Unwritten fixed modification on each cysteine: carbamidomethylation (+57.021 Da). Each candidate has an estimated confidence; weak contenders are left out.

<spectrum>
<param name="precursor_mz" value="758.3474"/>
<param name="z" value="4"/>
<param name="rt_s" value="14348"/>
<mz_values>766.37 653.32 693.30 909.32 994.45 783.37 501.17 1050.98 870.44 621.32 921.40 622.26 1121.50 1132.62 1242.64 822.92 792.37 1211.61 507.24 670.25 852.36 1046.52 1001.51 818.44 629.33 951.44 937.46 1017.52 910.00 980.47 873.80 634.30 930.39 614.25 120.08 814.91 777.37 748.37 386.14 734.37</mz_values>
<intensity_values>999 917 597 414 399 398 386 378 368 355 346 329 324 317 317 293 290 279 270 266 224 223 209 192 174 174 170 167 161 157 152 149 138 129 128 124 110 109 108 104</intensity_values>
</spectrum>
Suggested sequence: M[Oxidation]EHQQLM[Oxidation]LDEDIRECEEYLEFLK, tentative
Interpreted peaks:
994.45 → y15++
1050.98 → y16++
670.25 → b5
930.39 → b7
120.08 → Imm-F
814.91 → y12++

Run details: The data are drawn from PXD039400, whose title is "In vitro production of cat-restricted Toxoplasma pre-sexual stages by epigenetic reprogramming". The study covers Homo sapiens and Toxoplasma gondii RH. Digestion enzyme: trypsin. What were the spectra measured on? Q Exactive HF.